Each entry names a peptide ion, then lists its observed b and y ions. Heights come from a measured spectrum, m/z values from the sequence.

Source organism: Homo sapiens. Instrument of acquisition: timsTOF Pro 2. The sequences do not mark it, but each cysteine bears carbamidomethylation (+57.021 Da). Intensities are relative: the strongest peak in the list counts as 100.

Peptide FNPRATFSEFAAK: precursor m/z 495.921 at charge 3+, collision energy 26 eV
218.150 55 y(2)
262.119 58 b(2)
289.187 30 y(3)
436.255 37 y(4)
515.273 21 b(4)
565.298 67 y(5)
612.822 100 y(11) 2+
652.330 57 y(6)
669.844 49 y(12) 2+
670.325 68 b(12) 2+
687.357 38 b(6)
799.398 48 y(7)
834.426 34 b(7)
921.458 29 b(8)

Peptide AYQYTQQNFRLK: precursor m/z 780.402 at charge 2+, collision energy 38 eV
363.166 100 b(3)
805.468 46 y(6)
883.394 64 b(7)
933.526 54 y(7)
1034.574 54 y(8)
1197.637 74 y(9)
1300.607 56 b(10)

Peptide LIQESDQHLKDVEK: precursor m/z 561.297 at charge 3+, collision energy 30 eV
227.175 10 b(2)
276.155 5 y(2)
309.676 3 y(5) 2+
355.234 13 b(3)
375.224 15 y(3)
434.748 15 y(7) 2+
490.251 22 y(4)
498.777 18 y(8) 2+
556.291 19 y(9) 2+
599.807 13 y(10) 2+
618.346 19 y(5)
664.328 26 y(11) 2+
686.336 1 b(6)
703.867 14 b(12) 2+
728.357 100 y(12) 2+
731.430 9 y(6)
784.899 21 y(13) 2+
868.489 17 y(7)
951.453 5 b(8)
996.547 7 y(8)
1111.574 9 y(9)
1198.606 3 y(10)
1327.649 9 y(11)

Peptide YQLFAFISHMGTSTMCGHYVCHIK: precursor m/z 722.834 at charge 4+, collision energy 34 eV
260.197 28 y(2)
292.129 100 b(2)
397.256 4 y(3)
405.213 31 b(3)
507.253 22 y(8) 2+
557.286 45 y(4)
623.319 20 b(5)
656.355 32 y(5)
703.312 32 y(11) 2+
770.387 28 b(6)
819.418 33 y(6)
825.863 60 y(14) 2+
891.383 18 y(15) 2+
956.477 37 y(7)
959.913 40 y(16) 2+
1003.429 40 y(17) 2+
1013.499 48 y(8)
1035.455 51 b(18) 2+
1059.971 58 y(18) 2+
1107.562 15 b(9)
1133.505 26 y(19) 2+
1169.023 37 y(20) 2+
1173.529 24 y(9)
1242.558 50 y(21) 2+
1371.608 8 b(23) 2+

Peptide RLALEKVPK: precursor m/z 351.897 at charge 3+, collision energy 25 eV
244.166 73 y(2)
292.182 100 b(5) 2+
341.230 26 b(3)
343.234 76 y(3)
405.763 87 b(7) 2+
454.314 63 b(4)
471.329 72 y(4)
583.356 68 b(5)
600.372 17 y(5)
711.451 30 b(6)
713.456 63 y(6)

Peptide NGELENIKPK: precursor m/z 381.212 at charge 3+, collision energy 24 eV
301.114 65 b(3)
372.261 59 y(3)
421.261 100 y(7) 2+
485.345 51 y(4)
599.388 45 y(5)
728.430 55 y(6)
841.514 58 y(7)

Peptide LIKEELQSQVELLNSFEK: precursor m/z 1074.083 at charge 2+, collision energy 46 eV
423.224 97 y(3)
613.356 100 b(5)
624.299 45 y(5)
726.440 26 b(6)
850.467 84 y(7)
854.498 98 b(7)
1078.578 84 y(9)
1206.636 60 y(10)

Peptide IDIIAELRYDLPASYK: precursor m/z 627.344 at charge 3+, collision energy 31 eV
229.118 27 b(2)
310.176 48 y(2)
342.202 38 b(3)
397.208 43 y(3)
455.286 21 b(4)
468.245 35 y(4)
565.298 24 y(5)
601.824 56 b(10) 2+
613.332 28 y(10) 2+
677.854 44 y(11) 2+
678.382 37 y(6)
713.372 100 y(12) 2+
769.914 90 y(13) 2+
785.927 63 b(14) 2+
826.456 85 y(14) 2+
883.970 47 y(15) 2+
1087.615 33 b(9)
1202.642 23 b(10)

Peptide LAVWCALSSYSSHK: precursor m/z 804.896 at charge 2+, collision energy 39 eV
284.197 80 b(3)
458.236 89 y(4)
470.276 12 b(4)
630.307 100 b(5)
708.331 53 y(6)
795.363 52 y(7)
814.428 79 b(7)
908.447 57 y(8)
979.484 41 y(9)
1139.515 61 y(10)
1325.594 44 y(11)

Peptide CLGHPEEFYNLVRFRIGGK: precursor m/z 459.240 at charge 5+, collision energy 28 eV
412.174 75 b(7) 2+
523.335 68 y(9) 2+
580.357 55 y(10) 2+
661.888 100 y(11) 2+
735.422 79 y(12) 2+
823.340 22 b(7)
864.465 32 y(14) 2+
912.991 28 y(15) 2+

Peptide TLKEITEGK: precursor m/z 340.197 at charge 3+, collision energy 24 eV
333.177 100 y(3)
343.234 92 b(3)
402.727 22 y(7) 2+
434.225 61 y(4)
472.277 58 b(4)
547.309 57 y(5)
676.351 41 y(6)
804.446 37 y(7)